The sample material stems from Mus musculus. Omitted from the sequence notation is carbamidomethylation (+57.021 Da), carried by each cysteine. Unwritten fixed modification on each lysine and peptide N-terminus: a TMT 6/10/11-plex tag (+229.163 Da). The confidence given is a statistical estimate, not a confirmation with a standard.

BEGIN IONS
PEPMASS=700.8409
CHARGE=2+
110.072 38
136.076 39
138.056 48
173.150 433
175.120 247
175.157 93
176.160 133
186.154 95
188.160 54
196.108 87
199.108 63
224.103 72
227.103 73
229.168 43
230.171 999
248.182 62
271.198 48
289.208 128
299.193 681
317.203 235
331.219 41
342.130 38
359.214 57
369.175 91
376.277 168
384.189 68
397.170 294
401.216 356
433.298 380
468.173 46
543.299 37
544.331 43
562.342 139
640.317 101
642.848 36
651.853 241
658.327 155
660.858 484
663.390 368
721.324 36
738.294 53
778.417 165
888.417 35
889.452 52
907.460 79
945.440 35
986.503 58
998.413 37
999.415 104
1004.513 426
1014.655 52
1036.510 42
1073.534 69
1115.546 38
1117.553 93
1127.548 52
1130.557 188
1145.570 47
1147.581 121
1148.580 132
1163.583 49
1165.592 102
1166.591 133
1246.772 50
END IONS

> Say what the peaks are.
376.277 is y(1); 433.298 is y(2); 562.342 is y(3); 663.390 is y(4); 778.417 is y(5); 907.460 is y(6); 1004.513 is y(7); 397.170 is b(1); 738.294 is b(4); 544.331 is y(3)-H2O; 889.452 is y(6)-H2O; 986.503 is y(7)-H2O; 640.317 is b(4)-H3PO4; 369.175 is a(1); 651.853 is parent-H3PO4++; 342.130 is internal PEN(deam); 230.171 is whole tag

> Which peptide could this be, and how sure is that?
S(ph)PEN(deam)TEGK - very high, 99%

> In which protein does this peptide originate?
High mobility group nucleosome-binding domain-containing protein 3 (Hmgn3, Q9DCB1), residues 6 to 13.

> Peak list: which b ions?
b1 and b4.